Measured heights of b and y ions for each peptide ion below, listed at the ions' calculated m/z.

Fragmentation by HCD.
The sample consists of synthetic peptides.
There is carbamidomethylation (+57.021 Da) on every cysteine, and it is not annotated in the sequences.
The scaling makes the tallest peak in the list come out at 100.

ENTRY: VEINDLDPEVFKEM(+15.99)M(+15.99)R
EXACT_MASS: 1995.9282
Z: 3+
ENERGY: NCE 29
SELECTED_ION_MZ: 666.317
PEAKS
175.12,3 = y1
229.12,100 = b2
322.15,1 = y2
342.20,6 = b3
363.67,1 = y5^2+
437.20,2 = y6^2+
456.25,4 = b4
469.19,3 = y3
486.74,4 = y7^2+
551.26,2 = y8^2+
571.27,14 = b5
598.23,6 = y4
599.78,98 = y9^2+
657.30,26 = y10^2+
713.84,22 = y11^2+
726.33,6 = y5
764.88,3 = b13^2+
771.35,31 = y12^2+
799.38,2 = b7
828.37,56 = y13^2+
873.40,12 = y6
884.92,48 = y14^2+
896.44,2 = b8
949.44,7 = y15^2+
972.46,5 = y7
1025.48,1 = b9
1101.51,2 = y8
1198.56,23 = y9
1313.59,5 = y10

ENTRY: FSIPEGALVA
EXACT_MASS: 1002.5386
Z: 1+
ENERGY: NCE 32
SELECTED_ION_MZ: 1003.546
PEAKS
189.12,5 = y2
235.11,8 = b2
302.21,2 = y3
348.19,3 = b3
430.27,2 = y5
445.24,2 = b4
631.31,2 = b6
656.36,100 = y7
702.35,26 = b7
769.45,12 = y8
815.43,8 = b8
914.50,4 = b9

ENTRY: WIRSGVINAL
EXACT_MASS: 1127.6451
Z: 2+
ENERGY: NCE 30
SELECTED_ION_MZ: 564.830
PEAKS
132.10,27 = y1
159.09,22 = imm. W
203.14,52 = y2
317.18,14 = y3
350.20,6 = b6^2+
406.74,10 = b7^2+
430.27,3 = y4
456.27,10 = b3
463.76,44 = b8^2+
499.28,34 = b9^2+
543.30,2 = b4
600.33,5 = b5
699.39,91 = b6
812.48,100 = b7
829.49,16 = y8
926.52,69 = b8
942.57,3 = y9
997.56,21 = b9

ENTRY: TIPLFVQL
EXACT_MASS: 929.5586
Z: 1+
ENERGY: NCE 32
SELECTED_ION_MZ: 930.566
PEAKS
215.14,20 = b2
260.16,45 = y2
312.19,23 = b3
359.23,18 = y3
425.28,14 = b4
506.30,12 = y4
572.34,16 = b5
619.38,2 = y5
671.41,9 = b6
716.43,100 = y6
799.47,2 = b7

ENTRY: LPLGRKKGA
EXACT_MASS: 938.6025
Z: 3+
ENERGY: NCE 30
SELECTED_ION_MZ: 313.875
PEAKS
147.08,6 = y2
211.14,9 = b2
275.17,7 = y3
308.70,9 = y6^2+
365.24,65 = y7^2+
403.27,3 = y4
413.77,100 = y8^2+
616.39,67 = y6
729.47,64 = y7

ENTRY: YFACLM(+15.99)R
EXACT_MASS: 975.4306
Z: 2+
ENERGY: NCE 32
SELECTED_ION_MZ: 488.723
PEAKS
175.12,9 = y1
298.14,4 = y4^2+
311.14,28 = b2
322.15,4 = y2
333.66,1 = y5^2+
382.18,3 = b3
407.19,3 = y6^2+
435.24,12 = y3
595.27,29 = y4
666.31,100 = y5
813.37,25 = y6

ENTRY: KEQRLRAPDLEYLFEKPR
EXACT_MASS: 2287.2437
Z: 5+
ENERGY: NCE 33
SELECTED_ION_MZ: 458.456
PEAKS
136.59,3 = y2^2+
175.12,28 = y1
200.64,4 = y3^2+
258.14,2 = b2
265.16,4 = y4^2+
272.17,93 = y2
318.18,1 = y7^3+
327.20,1 = b8^3+
338.69,31 = y5^2+
365.54,13 = b9^3+
395.23,12 = y6^2+
400.27,70 = y3
403.24,4 = b10^3+
446.25,22 = b11^3+
476.77,14 = y7^2+
490.29,2 = b8^2+
500.60,4 = b12^3+
529.31,100 = y4
541.29,33 = y8^2+
542.30,2 = b4
547.81,32 = b9^2+
587.32,3 = b14^3+
597.83,5 = y9^2+
604.35,15 = b10^2+
668.87,78 = b11^2+
676.38,77 = y5
703.87,2 = y11^2+
750.40,32 = b12^2+
789.46,8 = y6
806.94,9 = b13^2+
817.44,1 = y13^2+
880.48,1 = b14^2+
952.53,3 = y7

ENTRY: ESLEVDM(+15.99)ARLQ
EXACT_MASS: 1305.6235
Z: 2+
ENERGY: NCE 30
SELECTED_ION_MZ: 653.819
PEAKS
147.08,100 = y1
217.08,43 = b2
260.16,15 = y2
330.17,8 = b3
416.26,9 = y3
424.72,4 = y7^2+
459.21,12 = b4
487.30,13 = y4
634.33,15 = y5
749.36,55 = y6
848.43,43 = y7
977.47,23 = y8
1090.56,5 = y9